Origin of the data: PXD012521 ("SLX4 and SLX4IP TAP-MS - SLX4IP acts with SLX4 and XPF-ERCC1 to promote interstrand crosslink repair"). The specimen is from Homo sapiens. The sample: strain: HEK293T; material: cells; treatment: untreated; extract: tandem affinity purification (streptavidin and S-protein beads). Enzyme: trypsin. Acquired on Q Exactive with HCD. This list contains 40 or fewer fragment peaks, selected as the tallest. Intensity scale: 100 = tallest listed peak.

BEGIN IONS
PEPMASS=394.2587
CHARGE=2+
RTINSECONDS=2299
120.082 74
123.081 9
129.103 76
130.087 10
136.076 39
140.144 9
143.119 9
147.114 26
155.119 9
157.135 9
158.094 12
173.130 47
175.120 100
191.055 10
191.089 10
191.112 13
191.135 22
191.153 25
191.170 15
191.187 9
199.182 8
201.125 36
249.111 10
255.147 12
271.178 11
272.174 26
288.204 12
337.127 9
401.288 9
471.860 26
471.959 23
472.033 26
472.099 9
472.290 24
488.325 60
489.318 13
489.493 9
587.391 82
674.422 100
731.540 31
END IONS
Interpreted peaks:
y1: 175.120
y6: 674.422
y5: 587.391
y4: 488.325
a2: 173.130
b2: 201.125
y2: 288.204
y1-NH3: 158.094
y2-NH3: 271.178
y3: 401.288
Suggested sequence: LSVSLLR
Est. probability: 99%
Modified residues: none; Monoisotopic mass: 786.4963 Da; Precursor error: +8.3 ppm; Matched intensity: 44%; Cleavages seen: 6 of 6; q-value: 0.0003; Residues whose order the peaks leave open: none